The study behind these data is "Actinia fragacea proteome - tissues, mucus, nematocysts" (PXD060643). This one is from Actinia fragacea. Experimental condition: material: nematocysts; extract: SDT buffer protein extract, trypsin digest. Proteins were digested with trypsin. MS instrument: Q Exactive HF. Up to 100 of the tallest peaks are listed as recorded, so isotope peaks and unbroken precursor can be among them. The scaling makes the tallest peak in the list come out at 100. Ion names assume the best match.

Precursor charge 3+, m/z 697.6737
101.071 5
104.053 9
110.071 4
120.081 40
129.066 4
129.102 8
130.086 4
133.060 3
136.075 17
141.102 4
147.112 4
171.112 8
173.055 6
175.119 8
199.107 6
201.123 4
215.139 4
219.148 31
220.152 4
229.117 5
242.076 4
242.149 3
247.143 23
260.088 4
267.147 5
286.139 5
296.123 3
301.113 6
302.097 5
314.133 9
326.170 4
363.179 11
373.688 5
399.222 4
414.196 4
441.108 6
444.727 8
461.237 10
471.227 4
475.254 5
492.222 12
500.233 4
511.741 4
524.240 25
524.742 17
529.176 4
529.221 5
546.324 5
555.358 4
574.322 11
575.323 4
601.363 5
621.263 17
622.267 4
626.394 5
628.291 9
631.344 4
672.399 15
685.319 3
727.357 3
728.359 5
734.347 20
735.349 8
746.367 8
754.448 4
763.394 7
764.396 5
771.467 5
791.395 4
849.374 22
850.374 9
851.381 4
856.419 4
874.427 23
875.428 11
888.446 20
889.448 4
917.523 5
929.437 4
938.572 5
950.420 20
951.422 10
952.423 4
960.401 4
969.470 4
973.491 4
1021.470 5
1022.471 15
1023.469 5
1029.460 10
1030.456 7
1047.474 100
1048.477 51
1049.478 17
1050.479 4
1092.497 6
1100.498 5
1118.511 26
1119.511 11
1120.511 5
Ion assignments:
175.119 → y1 +R
363.179 → y3 +GM
492.222 → y4 +E
621.263 → y5 +E
734.347 → y6 +I
849.374 → y7 +D
950.420 → y8 +T
1047.474 → y9 +P
524.240 → y9++
1118.511 → y10 +A
247.143 → b2 +FV
461.237 → b4 +VD
574.322 → b5 +L
631.344 → b6 +G
746.367 → b7 +D
874.427 → b8 +Q
973.491 → b9 +V
1029.460 → y9-H2O
1100.498 → y10-H2O
728.359 → b7-H2O
856.419 → b8-H2O
219.148 → a2
546.324 → a5
171.112 → int. LG
173.055 → int. GD
199.107 → int. PT
201.123 → int. DL-CO
229.117 → int. DL
286.139 → int. DLG
296.123 → int. PTD-H2O
301.113 → int. GDQ
314.133 → int. PTD
414.196 → int. LGDQ
101.071 → imm Q
104.053 → imm M
120.081 → imm F
220.152 → a2 isotope
524.742 → y9++ isotope
575.323 → b5 isotope
622.267 → y5 isotope
735.349 → y6 isotope
850.374 → y7 isotope
851.381 → y7 2nd isotope
875.428 → b8 isotope
951.422 → y8 isotope
952.423 → y8 2nd isotope
1030.456 → y9-H2O isotope
1048.477 → y9 isotope
1049.478 → y9 2nd isotope
1050.479 → y9 3rd isotope
1119.511 → y10 isotope
1120.511 → y10 2nd isotope
Proposed peptide: FVVDLGDQVAPTDIEEGMR [99%]
Modified residues: none
Chemical formula: C90H143N23O32S
Matched intensity: 71%
Bond coverage: 15 of 18
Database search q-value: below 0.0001
Neutral mass: 2089.999 Da
Likely interfering peptide: KEEGLSPMGYLPMLEVDGK [z=3] - y1 147.112, y7 791.395, y8 888.446, b9 929.437, b10 1092.497